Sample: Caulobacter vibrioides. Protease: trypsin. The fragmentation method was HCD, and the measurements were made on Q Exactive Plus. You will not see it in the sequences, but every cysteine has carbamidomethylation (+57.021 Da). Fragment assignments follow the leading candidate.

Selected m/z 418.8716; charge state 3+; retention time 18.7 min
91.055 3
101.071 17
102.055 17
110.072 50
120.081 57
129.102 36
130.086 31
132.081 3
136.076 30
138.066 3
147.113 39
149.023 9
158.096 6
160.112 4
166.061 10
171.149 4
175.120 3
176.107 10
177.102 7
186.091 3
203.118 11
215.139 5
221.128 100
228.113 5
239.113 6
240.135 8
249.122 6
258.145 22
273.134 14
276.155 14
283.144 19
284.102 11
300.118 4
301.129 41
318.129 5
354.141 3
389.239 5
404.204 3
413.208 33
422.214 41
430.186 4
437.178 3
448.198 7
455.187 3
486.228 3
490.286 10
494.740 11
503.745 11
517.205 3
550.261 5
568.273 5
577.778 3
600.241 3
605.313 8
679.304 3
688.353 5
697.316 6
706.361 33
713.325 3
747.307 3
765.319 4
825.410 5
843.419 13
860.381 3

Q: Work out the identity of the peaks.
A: 147.113 = y1 | 276.155 = y2 | 389.239 = y3 | 490.286 = y4 | 605.313 = y5 | 706.361 = y6 | 843.419 = y7 | 422.214 = y7(2+) | 503.745 = y8(2+) | 249.122 = b2 | 765.319 = b6 | 129.102 = y1-H2O | 130.086 = y1-NH3 | 258.145 = y2-H2O | 688.353 = y6-H2O | 825.410 = y7-H2O | 413.208 = y7-H2O(2+) | 494.740 = y8-H2O(2+) | 568.273 = y9-H2O(2+) | 747.307 = b6-H2O | 221.128 = a2 | 215.139 = int(TL) | 239.113 = int(HT) | 273.134 = int(YH-CO) | 300.118 = int(TDT-H2O) | 301.129 = int(YH) | 318.129 = int(TDT) | 354.141 = int(HTD) | 448.198 = int(FYH) | 455.187 = int(HTDT) | 517.205 = int(YHTD) | 102.055 = imm. E | 110.072 = imm. H | 120.081 = imm. F | 136.076 = imm. Y

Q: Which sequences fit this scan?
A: TFYHTDTLEK 0.99

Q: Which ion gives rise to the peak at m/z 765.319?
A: The ion b6 accounts for m/z 765.319: the first 6 residues (TFYHTD), charge 1+.

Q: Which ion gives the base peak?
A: m/z 221.128 corresponds to a2, i.e. the first 2 residues (TF), charge 1+, minus CO.

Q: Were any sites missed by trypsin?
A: Missed cleavages: none.